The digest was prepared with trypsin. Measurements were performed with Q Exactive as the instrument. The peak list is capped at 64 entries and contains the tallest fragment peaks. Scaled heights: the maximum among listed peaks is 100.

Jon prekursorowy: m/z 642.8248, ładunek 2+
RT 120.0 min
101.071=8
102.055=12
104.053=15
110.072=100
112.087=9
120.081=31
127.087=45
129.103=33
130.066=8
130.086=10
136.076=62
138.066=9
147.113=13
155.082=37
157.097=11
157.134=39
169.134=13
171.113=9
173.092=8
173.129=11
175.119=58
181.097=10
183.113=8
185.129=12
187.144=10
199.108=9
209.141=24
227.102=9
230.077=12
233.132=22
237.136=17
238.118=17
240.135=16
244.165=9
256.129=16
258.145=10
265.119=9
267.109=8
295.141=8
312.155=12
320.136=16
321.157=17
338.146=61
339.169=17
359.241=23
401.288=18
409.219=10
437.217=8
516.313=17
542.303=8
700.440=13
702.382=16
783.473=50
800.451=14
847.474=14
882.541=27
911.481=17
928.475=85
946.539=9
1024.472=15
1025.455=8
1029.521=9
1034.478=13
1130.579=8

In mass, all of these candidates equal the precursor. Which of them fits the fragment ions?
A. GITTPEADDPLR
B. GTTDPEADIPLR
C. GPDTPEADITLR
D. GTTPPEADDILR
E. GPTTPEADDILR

Result: E, GPTTPEADDILR. Totals of matched b and y ions: 2 for A, 1 for B, 4 for C, 5 for D and 9 for E.

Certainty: 0.99
Peak assignments:
102.055,imm(E)
112.087,imm(R-17)
127.087,a2
155.082,b2
175.119,y1
238.118,b3-18
256.129,b3
339.169,b4-18
401.288,y3
516.313,y4
702.382,y6
928.475,y8
1029.521,y9
1130.579,y10